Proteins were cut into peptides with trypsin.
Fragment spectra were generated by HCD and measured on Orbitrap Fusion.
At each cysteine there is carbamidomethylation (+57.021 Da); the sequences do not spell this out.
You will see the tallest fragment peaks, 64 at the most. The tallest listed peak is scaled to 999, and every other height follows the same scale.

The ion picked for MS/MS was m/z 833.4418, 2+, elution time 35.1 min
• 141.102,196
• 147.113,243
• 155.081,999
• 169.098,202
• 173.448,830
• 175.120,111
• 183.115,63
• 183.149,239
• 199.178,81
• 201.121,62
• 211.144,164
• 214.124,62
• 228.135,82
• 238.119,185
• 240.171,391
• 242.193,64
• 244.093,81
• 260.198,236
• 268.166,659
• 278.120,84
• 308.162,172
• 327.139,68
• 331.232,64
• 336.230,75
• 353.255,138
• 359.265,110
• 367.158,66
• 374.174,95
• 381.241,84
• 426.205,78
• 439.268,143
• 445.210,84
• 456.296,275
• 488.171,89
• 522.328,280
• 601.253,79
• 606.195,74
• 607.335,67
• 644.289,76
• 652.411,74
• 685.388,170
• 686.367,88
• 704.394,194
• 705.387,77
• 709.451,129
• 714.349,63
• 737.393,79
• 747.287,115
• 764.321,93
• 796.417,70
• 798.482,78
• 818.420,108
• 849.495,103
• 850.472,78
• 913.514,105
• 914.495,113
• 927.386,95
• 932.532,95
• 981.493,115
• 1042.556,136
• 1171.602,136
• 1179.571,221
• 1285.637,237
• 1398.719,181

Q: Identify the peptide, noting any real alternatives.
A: GPIINEEDLYYVLK
Confidence in the match: 0.99

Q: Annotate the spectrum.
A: 147.113 y1; 260.198 y2; 359.265 y3; 522.328 y4; 685.388 y5; 798.482 y6; 913.514 y7; 1042.556 y8; 1171.602 y9; 1285.637 y10; 1398.719 y11; 155.081 b2; 268.166 b3; 981.493 b9; 796.417 y13-NH3++; 240.171 a3; 183.149 internal PI-CO; 211.144 internal PI; 228.135 internal IN; 244.093 internal NE; 426.205 internal YYV

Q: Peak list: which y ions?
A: y1, y2, y3, y4, y5, y6, y7, y8, y9, y10 and y11.